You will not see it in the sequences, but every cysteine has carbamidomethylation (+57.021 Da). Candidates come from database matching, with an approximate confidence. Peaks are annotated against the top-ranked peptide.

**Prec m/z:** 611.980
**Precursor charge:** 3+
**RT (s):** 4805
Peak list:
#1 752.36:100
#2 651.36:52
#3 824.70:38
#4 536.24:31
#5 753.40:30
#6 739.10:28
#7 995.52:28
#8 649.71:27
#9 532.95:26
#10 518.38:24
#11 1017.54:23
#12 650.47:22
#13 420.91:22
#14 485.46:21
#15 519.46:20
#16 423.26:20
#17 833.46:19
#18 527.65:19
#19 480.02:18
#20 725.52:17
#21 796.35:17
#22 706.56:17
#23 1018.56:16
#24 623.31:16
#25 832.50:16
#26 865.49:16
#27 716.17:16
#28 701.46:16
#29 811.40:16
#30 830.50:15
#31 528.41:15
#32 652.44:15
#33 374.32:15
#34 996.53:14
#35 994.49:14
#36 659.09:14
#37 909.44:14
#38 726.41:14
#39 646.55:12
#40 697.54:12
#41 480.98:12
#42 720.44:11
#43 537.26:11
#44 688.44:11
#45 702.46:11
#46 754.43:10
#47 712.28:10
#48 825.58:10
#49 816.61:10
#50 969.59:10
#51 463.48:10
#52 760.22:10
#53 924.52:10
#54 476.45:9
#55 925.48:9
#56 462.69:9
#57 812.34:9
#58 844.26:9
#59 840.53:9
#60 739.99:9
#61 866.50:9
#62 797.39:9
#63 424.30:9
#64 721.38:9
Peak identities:
752.36  y6+
651.36  y5+
536.24  y4+
753.40  y6+ M+1
420.91  b7++
485.46  b8++
423.26  y3+
706.56  b12++
865.49  y7+
830.50  b14++
652.44  y5+ M+1
994.49  y8+
537.26  y4+ M+1
969.59  b8+
840.53  b7+
866.50  y7+ M+1
Putative peptide: KKEPLEDELTDIM(+15.99)TR (moderate); else KKEPLEDELTDLM(+15.99)TR (very low)
The sequence fits with Ile and with Leu.
Measured neutral mass: 1832.918 Da

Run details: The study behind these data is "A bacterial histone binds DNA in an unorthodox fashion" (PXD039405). Recorded for this sample: organism: Bdellovibrio bacteriovorus; material: cells; extract: sucrose gradient top fraction (soluble cytosolic proteins); method: LTQ Orbitrap Velos, CID, 120 min stepped gradient. The peptides result from digestion with trypsin. Tandem mass spectra were obtained by CID. Expect fragment mass errors of up to 0.5 m/z.